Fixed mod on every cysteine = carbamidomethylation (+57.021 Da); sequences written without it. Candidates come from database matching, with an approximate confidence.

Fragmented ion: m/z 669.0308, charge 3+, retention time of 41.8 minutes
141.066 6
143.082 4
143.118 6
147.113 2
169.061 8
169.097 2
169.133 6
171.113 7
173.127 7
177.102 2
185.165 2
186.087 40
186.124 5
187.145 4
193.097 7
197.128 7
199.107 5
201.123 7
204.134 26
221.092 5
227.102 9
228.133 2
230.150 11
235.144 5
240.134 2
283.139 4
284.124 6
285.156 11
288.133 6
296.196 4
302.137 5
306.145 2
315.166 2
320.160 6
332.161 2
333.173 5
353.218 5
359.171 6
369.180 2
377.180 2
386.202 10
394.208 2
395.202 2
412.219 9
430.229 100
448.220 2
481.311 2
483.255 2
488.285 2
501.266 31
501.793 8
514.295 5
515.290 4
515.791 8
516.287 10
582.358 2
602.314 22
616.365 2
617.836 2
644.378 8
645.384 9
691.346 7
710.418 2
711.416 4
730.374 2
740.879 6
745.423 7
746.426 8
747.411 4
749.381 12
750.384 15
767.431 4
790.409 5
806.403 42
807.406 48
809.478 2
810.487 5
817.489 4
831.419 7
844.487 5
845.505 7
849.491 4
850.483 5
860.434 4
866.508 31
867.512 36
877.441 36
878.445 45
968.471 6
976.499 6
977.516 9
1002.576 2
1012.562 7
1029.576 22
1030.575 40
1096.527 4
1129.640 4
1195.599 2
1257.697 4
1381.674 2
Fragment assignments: y1 +K = 147.113, y2 +G = 204.134, y3 +E = 333.173, y4 +P = 430.229, y5 +A = 501.266, y6 +T = 602.314, y7 +F = 749.381, y8 +G = 806.403, y9 +A = 877.441, b2 +AN = 186.087, b3 +V = 285.156, b4 +T = 386.202, b5 +K = 514.295, b7 +PV = 710.418, b9 +VG = 866.508, b10 +Y = 1029.576, b10++ = 515.290, y2-H2O = 186.124, y3-H2O = 315.166, y4-H2O = 412.219, y5-H2O = 483.255, b2-NH3 = 169.061, b4-NH3 = 369.180, internal VA-CO = 143.118, internal AP = 169.097, internal PV-CO = 169.133, internal VA = 171.113, internal VT-CO = 173.127, internal GY-CO = 193.097, internal PV = 197.128, internal PE-CO = 199.107, internal VT = 201.123, internal GY = 221.092, internal PE = 227.102, internal VAG = 228.133, internal TK = 230.150, internal PEG = 284.124, internal GFT-H2O = 288.133, internal PVV = 296.196, internal GFT = 306.145, internal VGY = 320.160, internal PVVG = 353.218, internal AGFT = 377.180
Possible peptides:
1. ANVTKPVVGYVAGFTAPEGK (0.99)
Mods: none
Elemental formula: C92H145N23O27
Theoretical neutral mass: 2004.0680 Da
Share of listed intensity explained: 56%
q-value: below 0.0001
Source protein: Succinate--CoA ligase [ADP-forming] subunit alpha (sucD, A0A9R0U686)
Position in protein: 228-247
Order not fixed by the main ion series: A1-N2, P6-V7, V8-G9

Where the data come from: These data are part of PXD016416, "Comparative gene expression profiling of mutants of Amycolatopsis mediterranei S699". This sample is of Amycolatopsis mediterranei S699 origin. Protease used: trypsin. Mass spectrometer: Q Exactive.